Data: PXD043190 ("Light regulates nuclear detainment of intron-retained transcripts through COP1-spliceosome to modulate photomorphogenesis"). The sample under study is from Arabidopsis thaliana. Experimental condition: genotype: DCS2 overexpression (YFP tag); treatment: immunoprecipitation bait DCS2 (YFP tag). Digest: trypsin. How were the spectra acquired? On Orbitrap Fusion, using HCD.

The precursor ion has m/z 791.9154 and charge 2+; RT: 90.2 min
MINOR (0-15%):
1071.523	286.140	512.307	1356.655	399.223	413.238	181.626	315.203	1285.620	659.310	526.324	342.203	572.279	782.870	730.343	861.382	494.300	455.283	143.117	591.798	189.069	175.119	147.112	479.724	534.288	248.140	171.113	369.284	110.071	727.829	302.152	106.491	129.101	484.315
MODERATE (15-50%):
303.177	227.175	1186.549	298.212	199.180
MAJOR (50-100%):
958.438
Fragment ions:
175.12,y(1) +R
303.18,y(2) +Q
572.28,y(5) +GPD
659.31,y(6) +S
730.34,y(7) +A
861.38,y(8) +M
958.44,y(9) +P
479.72,y(9)^2
1071.52,y(10) +I
1186.55,y(11) +D
1285.62,y(12) +V
1356.66,y(13) +A
227.18,b(2) +LL
298.21,b(3) +A
512.31,b(5) +VD
494.30,b(5)-18
199.18,a(2)
484.32,a(5)
143.12,internal AV-28
171.11,internal AV
286.14,internal AVD
399.22,internal LAVD
Ranking:
1. LLAVDIPMASGPDQR	firm, 99%
Intensity explained: 79%
Cleavages seen: 11 of 14
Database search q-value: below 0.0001
Measured neutral mass: 1581.816 Da